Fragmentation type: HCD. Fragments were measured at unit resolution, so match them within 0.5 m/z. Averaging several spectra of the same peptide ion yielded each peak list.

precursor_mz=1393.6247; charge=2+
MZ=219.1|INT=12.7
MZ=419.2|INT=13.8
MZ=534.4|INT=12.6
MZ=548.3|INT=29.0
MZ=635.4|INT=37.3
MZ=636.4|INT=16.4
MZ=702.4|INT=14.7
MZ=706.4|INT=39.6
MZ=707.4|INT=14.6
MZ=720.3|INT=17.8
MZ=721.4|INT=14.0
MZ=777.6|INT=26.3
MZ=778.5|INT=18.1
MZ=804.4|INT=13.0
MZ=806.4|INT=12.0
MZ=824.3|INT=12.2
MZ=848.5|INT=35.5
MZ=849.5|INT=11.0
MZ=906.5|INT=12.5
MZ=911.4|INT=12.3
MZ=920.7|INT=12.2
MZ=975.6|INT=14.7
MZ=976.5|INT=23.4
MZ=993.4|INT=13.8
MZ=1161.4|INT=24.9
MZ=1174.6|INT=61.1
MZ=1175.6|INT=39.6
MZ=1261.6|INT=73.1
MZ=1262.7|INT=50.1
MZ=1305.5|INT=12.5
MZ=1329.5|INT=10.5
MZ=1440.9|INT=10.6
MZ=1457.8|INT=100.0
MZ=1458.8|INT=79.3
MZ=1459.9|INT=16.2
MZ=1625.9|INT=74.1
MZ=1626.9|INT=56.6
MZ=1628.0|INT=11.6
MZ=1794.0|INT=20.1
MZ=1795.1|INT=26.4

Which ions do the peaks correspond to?
219.1,b2
419.2,b4
534.4,b5
548.3,y6
635.4,y7
636.4,y7 iso1
702.4,b7-H2O
706.4,y8
707.4,y8 iso1
720.3,b7
777.6,y9
848.5,y10
849.5,y10 iso1
906.5,b9
976.5,y12
993.4,b10
1161.4,b12
1174.6,y14
1175.6,y14 iso1
1261.6,y15
1262.7,y15 iso1
1329.5,b14
1457.8,y17
1458.8,y17 iso1
1625.9,y19
1626.9,y19 iso1
1794.0,y21
1795.1,y21 iso1

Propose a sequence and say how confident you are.
M(+15.99)AAEDGEADSPAPAPVSPTGAAAASGGGTEK
Posterior probability: 99%